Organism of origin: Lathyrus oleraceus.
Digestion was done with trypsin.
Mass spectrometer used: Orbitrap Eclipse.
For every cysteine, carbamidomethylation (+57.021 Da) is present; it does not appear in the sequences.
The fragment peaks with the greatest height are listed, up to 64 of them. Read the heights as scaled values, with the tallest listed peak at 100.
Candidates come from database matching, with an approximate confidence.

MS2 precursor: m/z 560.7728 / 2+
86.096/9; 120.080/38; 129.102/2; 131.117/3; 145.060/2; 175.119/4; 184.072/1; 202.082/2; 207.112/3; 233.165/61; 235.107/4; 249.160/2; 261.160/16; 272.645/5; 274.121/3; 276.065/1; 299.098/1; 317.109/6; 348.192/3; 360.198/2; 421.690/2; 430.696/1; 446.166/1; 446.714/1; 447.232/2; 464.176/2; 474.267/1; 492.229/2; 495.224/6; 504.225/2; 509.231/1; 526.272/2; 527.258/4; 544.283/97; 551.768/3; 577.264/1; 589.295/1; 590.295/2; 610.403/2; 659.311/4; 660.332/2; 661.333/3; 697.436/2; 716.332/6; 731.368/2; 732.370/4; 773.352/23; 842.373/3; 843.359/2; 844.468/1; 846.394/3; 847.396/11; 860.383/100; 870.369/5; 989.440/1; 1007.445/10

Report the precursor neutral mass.
By the relation M = (m/z − 1.00728) × 2, M is 1119.531 Da.

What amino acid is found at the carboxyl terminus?
R = arginine.

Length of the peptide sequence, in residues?
A total of 11 residues.

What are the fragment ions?
175.119 (y1), 360.198 (y3), 447.232 (y4), 544.283 (y5), 272.645 (y5^2), 659.311 (y6), 716.332 (y7), 773.352 (y8), 860.383 (y9), 430.696 (y9^2), 1007.445 (y10), 504.225 (y10^2), 261.160 (b2), 348.192 (b3), 577.264 (b6), 526.272 (y5-H2O), 527.258 (y5-NH3), 842.373 (y9-H2O), 843.359 (y9-NH3), 421.690 (y9-H2O^2), 989.440 (y10-H2O), 495.224 (y10-H2O^2), 233.165 (a2), 551.768 (p-H2O^2), 145.060 (internal SG), 184.072 (internal SGG-H2O), 202.082 (internal SGG), 207.112 (internal FS-CO), 235.107 (internal FS), 317.109 (internal SGGD), 86.096 (Imm-L/I), 120.080 (Imm-F)

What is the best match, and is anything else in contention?
LFSGGDPSGQR (confidence 99%)
Apparently also in the isolation window: LCDAADEAVR, charge 2, m/z 560.26; its peaks: 274.121 (b2), 474.267 (y4), 589.295 (y5), 660.332 (y6), 731.368 (y7), 846.394 (y8)